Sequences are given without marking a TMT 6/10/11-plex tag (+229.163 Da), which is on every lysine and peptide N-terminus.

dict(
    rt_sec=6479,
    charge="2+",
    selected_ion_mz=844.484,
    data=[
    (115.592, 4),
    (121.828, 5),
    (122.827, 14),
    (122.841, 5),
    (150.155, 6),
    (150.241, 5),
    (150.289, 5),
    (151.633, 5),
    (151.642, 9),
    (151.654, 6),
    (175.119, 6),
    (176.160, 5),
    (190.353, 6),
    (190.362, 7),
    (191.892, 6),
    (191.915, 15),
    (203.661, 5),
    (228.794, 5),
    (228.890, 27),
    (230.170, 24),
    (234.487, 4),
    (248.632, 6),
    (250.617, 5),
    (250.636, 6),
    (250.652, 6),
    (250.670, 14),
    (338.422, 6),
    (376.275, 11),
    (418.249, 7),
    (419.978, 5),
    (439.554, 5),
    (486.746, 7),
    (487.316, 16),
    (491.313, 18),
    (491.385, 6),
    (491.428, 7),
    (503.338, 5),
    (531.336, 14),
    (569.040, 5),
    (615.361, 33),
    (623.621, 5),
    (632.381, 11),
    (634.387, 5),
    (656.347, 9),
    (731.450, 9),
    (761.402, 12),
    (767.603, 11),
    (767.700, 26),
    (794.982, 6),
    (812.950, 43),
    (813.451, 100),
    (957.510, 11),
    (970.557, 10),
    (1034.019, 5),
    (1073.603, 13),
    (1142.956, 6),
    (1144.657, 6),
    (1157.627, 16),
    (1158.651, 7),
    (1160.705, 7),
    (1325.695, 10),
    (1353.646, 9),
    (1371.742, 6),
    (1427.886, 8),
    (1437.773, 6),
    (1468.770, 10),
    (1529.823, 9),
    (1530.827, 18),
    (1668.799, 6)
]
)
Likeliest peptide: STITVGLGDALQQR [secure, 99%]
Mods: only the fixed ones
Monoisotopic mass: 1686.9467 Da
Explained intensity: 20%
Cleavages seen: 6 of 13
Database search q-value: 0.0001
Protein's organism: Lacticaseibacillus rhamnosus
Fragment ions:
175.119  y1
230.170  intact tag
418.249  b2
503.338  a3
531.336  b3
615.361  y5
632.381  b4
731.450  b5
957.510  y9
1073.603  b9
1157.627  y11

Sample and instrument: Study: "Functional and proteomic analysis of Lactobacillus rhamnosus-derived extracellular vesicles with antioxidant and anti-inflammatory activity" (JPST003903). In terms of species, the sample is from Lacticaseibacillus rhamnosus. Experimental condition: strain: BS-Pro-8 (KCTC 15876BP); material: bacterial vesicles (extracellular vesicles and cell-derived vesicles, pooled); method: TMT 6-plex, nano-LC C18, Orbitrap Exploris 480; tmt channels: extracellular vesicles and cell-derived vesicles. Protease: trypsin. The fragments were produced by HCD.